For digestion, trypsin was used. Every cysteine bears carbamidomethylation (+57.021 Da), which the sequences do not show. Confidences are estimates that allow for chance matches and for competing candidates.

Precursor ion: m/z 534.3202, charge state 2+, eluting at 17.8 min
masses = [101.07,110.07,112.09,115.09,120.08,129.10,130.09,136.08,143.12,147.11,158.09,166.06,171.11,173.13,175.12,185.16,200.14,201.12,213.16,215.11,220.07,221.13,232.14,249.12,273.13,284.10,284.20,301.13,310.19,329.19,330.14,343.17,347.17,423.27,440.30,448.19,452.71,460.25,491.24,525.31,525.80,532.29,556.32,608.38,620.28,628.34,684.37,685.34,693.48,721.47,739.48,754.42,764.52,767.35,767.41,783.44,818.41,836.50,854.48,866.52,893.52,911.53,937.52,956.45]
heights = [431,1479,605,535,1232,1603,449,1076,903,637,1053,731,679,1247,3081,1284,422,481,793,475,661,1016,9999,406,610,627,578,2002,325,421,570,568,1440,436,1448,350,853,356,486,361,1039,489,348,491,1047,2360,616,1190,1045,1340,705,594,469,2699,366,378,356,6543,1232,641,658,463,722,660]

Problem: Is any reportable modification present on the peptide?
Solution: No modifications to list.

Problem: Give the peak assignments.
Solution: 175.12 y1 +R, 232.14 y2 +G, 347.17 y3 +D, 460.25 y4 +I, 628.34 y6 +PA, 171.11 b2 +IG, 284.20 b3 +I, 440.30 b4 +R, 608.38 b6 +PA, 721.47 b7 +I, 836.50 b8 +D, 893.52 b9 +G, 158.09 y1-NH3, 215.11 y2-NH3, 330.14 y3-NH3, 767.41 y7-NH3, 937.52 y9-NH3, 423.27 b4-NH3, 143.12 a2, 693.48 a7, 525.31 parent-H2O++, 525.80 parent-NH3++, 112.09 imm(R-NH3)

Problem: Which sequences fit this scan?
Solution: IGIRPAIDGR
Certainty: 0.99

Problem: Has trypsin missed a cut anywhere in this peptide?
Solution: No, none.

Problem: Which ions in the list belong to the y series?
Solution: y1, y2, y3, y4 and y6.